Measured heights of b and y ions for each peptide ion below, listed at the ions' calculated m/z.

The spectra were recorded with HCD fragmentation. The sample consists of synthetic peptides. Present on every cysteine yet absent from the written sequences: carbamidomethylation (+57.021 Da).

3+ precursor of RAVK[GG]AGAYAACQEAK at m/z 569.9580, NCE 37
147.113 = 0.180 = y1
218.150 = 0.250 = y2
228.146 = 0.060 = b2
285.180 = 0.110 = b4(2+)
318.145 = 0.050 = y5(2+)
320.698 = 0.080 = b5(2+)
327.214 = 0.410 = b3
347.193 = 0.210 = y3
349.209 = 0.040 = b6(2+)
353.663 = 0.030 = y6(2+)
384.727 = 0.110 = b7(2+)
389.182 = 0.030 = y7(2+)
466.259 = 0.050 = b8(2+)
475.251 = 0.260 = y4
501.778 = 0.030 = b9(2+)
537.296 = 0.010 = b10(2+)
569.352 = 0.260 = b4
635.282 = 0.600 = y5
640.389 = 0.250 = b5
697.410 = 0.310 = b6
706.319 = 1.000 = y6
768.448 = 0.510 = b7
777.356 = 1.000 = y7
931.511 = 0.070 = b8
940.419 = 0.350 = y8
1002.548 = 0.040 = b9
1011.456 = 0.080 = y9
1068.478 = 0.090 = y10
1073.585 = 0.040 = b10
1139.515 = 0.030 = y11

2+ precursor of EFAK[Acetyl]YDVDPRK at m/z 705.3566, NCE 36
147.113 = 0.020 = y1
277.118 = 0.060 = b2
400.267 = 1.000 = y3
518.261 = 0.010 = b4
531.783 = 0.020 = y8(2+)
614.362 = 0.030 = y5
729.389 = 0.060 = y6
892.452 = 0.130 = y7
1062.558 = 0.040 = y8
1133.595 = 0.040 = y9

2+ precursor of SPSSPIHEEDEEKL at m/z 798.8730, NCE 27
185.092 = 0.333 = b2
260.197 = 0.611 = y2
272.124 = 0.111 = b3
359.156 = 0.278 = b4
389.239 = 0.278 = y3
518.282 = 0.222 = y4
569.293 = 0.111 = b6
604.757 = 0.056 = b11(2+)
619.799 = 0.333 = y10(2+)
633.309 = 0.111 = y5
663.315 = 0.389 = y11(2+)
669.278 = 0.167 = b12(2+)
706.352 = 0.167 = b7
706.831 = 0.389 = y12(2+)
733.326 = 0.611 = b13(2+)
755.357 = 0.389 = y13(2+)
762.352 = 0.111 = y6
835.394 = 0.111 = b8
891.394 = 0.222 = y7
964.437 = 0.111 = b9
1028.453 = 0.389 = y8
1079.464 = 0.278 = b10
1141.537 = 0.056 = y9
1208.507 = 0.444 = b11
1238.590 = 0.722 = y10
1325.622 = 0.167 = y11
1337.549 = 1.000 = b12
1412.654 = 0.222 = y12

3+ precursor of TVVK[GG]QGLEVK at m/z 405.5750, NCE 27
147.113 = 0.290 = y1
201.123 = 0.790 = b2
244.658 = 0.010 = y4(2+)
246.181 = 0.500 = y2
271.668 = 0.030 = b4(2+)
300.192 = 0.050 = b3
335.698 = 0.010 = b5(2+)
375.224 = 0.150 = y3
458.267 = 0.410 = y7(2+)
488.308 = 0.110 = y4
507.801 = 1.000 = y8(2+)
542.330 = 0.030 = b4
545.329 = 0.720 = y5
557.335 = 0.070 = y9(2+)
673.388 = 0.670 = y6
915.526 = 0.170 = y7

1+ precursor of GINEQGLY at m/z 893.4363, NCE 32
171.113 = 0.510 = b2
182.081 = 0.320 = y1
285.156 = 1.000 = b3
295.165 = 0.290 = y2
414.198 = 0.720 = b4
480.245 = 0.290 = y4
542.257 = 0.350 = b5
599.278 = 0.360 = b6

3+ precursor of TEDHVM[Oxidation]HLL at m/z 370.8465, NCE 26
132.102 = 1.000 = y1
231.098 = 0.160 = b2
245.186 = 0.430 = y2
314.678 = 0.030 = y5(2+)
365.147 = 0.030 = b6(2+)
382.245 = 0.440 = y3
383.207 = 0.240 = y6(2+)
433.677 = 0.290 = b7(2+)
440.721 = 0.610 = y7(2+)
483.183 = 0.090 = b4
490.219 = 0.060 = b8(2+)
505.242 = 0.780 = y8(2+)
529.280 = 0.200 = y4
582.252 = 0.070 = b5
628.349 = 0.160 = y5
729.287 = 0.260 = b6
866.346 = 0.090 = b7